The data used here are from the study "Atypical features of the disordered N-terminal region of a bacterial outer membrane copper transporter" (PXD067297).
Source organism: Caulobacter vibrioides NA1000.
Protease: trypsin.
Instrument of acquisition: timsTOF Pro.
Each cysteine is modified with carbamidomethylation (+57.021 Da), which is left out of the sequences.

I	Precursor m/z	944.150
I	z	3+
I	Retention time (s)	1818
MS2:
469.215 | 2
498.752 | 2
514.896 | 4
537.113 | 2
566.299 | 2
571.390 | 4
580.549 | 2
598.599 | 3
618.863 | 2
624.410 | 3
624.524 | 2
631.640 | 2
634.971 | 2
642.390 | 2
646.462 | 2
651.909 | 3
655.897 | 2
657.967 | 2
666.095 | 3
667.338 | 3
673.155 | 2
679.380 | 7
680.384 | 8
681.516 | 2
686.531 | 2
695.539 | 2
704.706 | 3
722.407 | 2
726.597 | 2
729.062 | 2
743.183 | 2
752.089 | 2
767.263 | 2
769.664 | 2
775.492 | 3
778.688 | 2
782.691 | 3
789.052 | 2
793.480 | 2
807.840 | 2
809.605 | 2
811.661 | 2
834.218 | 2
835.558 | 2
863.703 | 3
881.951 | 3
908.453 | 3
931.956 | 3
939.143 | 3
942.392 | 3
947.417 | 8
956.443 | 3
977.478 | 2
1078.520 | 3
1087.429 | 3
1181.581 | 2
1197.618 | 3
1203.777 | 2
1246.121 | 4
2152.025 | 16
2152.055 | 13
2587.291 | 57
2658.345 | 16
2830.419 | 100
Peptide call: TAAPPQIPSDGTPVATEPTAQSVSHVSGK
Confidence: 0.60
Fragment annotation: 566.299 b6 | 679.380 b7 | 1197.618 y12 | 2152.055 y22 | 2587.291 y26 | 2658.345 y27 | 2830.419 precursor